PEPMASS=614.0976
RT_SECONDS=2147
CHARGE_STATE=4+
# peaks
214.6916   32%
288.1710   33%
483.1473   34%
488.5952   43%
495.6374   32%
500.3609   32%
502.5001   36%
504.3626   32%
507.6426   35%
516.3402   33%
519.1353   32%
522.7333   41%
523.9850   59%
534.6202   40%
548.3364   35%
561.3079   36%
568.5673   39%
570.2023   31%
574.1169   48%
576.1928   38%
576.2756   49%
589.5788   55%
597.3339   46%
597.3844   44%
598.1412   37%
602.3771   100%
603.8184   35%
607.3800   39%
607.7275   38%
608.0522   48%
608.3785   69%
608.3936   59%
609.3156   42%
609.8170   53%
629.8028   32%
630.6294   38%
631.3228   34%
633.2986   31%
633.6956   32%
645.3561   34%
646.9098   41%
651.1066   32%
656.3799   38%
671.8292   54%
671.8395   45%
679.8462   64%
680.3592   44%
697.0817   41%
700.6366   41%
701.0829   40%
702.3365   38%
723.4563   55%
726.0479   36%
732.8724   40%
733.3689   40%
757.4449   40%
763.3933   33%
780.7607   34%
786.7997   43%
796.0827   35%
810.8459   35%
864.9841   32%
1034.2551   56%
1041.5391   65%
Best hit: IAGNMGLAM[Oxidation]KLQNLQLQPGKAKL [very weak, 30%] or IAGNM[Oxidation]GLAMKLQNLQLQPGKAKL [very weak, 30%]
The doubt is over which residue is modified.
Labelled peaks, assuming the first: y5 = 516.3402; y18 3+ = 656.3799; b13 2+ = 679.8462; y22 3+ = 780.7607

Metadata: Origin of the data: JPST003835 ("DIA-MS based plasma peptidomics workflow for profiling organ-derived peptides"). The sample derives from Mus musculus. The sample: material: liver; extract: endogenous peptide extract. A protease was not used on the sample before the peptides were measured. Data were collected on timsTOF HT.